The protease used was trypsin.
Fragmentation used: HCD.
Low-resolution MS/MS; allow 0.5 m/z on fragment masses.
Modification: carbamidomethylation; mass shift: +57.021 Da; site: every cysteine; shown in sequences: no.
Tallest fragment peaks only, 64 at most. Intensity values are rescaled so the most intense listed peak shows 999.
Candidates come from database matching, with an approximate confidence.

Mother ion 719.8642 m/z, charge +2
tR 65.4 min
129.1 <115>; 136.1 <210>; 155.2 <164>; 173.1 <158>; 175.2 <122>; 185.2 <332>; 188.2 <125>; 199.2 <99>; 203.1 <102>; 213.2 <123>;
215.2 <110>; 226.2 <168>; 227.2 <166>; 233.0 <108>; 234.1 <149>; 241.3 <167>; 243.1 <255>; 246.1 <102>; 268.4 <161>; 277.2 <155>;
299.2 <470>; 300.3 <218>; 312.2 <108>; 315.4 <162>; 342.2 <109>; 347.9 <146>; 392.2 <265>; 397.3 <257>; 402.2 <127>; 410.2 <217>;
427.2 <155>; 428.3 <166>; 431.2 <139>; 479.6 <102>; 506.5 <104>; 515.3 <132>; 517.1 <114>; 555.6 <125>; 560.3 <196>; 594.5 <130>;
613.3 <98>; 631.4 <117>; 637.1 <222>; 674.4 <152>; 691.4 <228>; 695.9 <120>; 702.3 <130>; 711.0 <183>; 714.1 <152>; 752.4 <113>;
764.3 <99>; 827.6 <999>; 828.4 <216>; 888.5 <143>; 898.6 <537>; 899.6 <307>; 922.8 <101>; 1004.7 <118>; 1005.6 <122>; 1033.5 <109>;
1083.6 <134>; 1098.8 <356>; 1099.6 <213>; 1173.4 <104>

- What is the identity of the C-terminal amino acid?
  Lysine (K).

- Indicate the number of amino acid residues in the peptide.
  Residue count: 13.

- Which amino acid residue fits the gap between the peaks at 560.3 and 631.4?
  Taking the difference yields 71.1, in agreement with alanine (A), residue mass 71.0.

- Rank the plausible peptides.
  DPQSLAPVAYYSK (99%)

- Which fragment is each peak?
  - 136.1: immonium Y
- 185.2: a2
- 213.2: b2
- 234.1: y2
- 397.3: y3
- 410.2: b4-18
- 428.3: b4
- 506.5: y9(2+)
- 560.3: y4
- 631.4: y5
- 691.4: b7-18
- 711.0: precursor-18(2+)
- 827.6: y7
- 828.4: y7 13C
- 898.6: y8
- 899.6: y8 13C
- 1098.8: y10
- 1099.6: y10 13C

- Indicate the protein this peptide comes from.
  Uracil phosphoribosyltransferase (upp, Q9RU32), residues 106 to 118.

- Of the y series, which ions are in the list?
  y2, y3, y4, y5, y7, y8, y9 and y10.